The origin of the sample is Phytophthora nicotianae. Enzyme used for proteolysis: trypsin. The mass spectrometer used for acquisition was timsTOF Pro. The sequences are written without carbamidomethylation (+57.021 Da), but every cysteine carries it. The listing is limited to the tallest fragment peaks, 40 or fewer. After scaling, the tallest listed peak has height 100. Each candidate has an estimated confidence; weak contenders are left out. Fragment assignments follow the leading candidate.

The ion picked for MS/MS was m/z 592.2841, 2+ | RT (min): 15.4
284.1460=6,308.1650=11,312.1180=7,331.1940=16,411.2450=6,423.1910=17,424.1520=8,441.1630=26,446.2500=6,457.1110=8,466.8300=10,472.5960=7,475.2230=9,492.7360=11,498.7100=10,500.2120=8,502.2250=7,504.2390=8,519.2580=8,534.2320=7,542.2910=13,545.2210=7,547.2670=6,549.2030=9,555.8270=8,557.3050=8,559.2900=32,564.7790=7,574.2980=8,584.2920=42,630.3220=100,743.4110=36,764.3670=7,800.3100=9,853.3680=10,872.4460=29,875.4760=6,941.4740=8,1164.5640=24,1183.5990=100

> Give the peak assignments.
y3 +PSK (331.1940); y5 +NN (559.2900); y6 +A (630.3220); y7 +L (743.4110); y8 +E (872.4460); b3 +[Gln->pyro-Glu]-QAE (312.1180); b4 +E (441.1630); b8 (853.3680); y9-NH3^2 (492.7360)

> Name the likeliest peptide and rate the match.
{"[Gln->pyro-Glu]-QAEELANNPSK": "99%"}

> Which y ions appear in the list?
y3, y5, y6, y7 and y8.

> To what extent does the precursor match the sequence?
We calculate m/z 592.2831, so the error is +1.7 ppm.

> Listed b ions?
b3, b4 and b8.

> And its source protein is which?
Uncharacterized protein (L917_07008, W2LCP9), residues 178 to 188 (not unique: other genes encoding it, 4).